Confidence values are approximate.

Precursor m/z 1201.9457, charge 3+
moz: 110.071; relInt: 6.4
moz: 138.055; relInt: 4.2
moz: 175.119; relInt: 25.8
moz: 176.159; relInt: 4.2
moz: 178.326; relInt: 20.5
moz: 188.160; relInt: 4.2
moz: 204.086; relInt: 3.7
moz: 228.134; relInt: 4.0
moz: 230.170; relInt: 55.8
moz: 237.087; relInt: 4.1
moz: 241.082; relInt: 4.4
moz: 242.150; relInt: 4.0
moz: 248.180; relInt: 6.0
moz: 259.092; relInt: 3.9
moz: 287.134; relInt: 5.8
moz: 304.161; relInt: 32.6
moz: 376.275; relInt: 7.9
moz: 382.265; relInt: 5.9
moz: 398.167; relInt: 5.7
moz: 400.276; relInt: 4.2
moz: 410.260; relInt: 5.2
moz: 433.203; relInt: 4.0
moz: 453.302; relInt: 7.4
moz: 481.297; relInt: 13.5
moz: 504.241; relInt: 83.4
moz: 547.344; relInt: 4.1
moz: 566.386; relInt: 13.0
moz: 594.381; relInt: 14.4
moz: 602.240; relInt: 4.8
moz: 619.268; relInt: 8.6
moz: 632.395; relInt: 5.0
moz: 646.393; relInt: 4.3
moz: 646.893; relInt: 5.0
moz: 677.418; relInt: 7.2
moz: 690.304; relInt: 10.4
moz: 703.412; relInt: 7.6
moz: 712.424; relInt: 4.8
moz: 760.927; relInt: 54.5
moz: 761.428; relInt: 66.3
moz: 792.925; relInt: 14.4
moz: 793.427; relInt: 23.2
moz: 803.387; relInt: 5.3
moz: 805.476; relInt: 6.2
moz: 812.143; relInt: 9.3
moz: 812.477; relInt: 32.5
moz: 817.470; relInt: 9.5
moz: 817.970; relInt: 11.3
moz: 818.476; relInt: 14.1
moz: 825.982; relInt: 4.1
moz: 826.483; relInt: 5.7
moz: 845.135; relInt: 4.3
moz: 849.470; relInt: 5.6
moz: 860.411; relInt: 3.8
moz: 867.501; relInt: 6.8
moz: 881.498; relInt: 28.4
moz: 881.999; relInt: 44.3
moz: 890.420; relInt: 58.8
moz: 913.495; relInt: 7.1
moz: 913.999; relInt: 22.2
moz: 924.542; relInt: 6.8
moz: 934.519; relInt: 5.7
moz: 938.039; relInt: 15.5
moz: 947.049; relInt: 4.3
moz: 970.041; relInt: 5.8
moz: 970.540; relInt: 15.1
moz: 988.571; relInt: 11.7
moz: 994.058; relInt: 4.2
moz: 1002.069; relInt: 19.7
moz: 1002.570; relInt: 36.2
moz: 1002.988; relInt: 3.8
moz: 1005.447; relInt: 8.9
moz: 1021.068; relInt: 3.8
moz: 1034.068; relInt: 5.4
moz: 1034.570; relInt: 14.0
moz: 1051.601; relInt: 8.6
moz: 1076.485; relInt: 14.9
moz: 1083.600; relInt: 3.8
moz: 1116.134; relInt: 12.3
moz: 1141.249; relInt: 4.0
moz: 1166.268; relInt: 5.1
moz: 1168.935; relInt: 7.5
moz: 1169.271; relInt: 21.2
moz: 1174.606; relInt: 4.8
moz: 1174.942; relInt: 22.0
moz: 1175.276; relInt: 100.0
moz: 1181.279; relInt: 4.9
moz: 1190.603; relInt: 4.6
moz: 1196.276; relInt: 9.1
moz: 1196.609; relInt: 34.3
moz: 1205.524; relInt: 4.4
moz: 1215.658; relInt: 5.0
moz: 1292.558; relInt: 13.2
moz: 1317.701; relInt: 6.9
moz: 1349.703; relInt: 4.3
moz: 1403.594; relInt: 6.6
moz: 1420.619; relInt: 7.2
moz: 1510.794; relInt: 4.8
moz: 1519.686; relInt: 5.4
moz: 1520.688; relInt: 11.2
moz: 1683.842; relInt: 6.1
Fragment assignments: -
Proposed peptides: none found
Precursor neutral mass: 3602.815 Da

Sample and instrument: Organism of origin: Mus musculus. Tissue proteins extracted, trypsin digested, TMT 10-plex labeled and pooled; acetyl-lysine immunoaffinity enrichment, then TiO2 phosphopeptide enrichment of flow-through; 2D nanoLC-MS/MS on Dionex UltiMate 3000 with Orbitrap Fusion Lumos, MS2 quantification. The sample: strain: C57BL/6J; material: quadriceps muscle; extract: TiO2 phosphopeptide enrichment (acetyl-lysine flow-through); sex: male; mixed groups: young, aged, aged + Corylin, pooled reference. Digested with trypsin. Spectra were acquired on Orbitrap Fusion Lumos.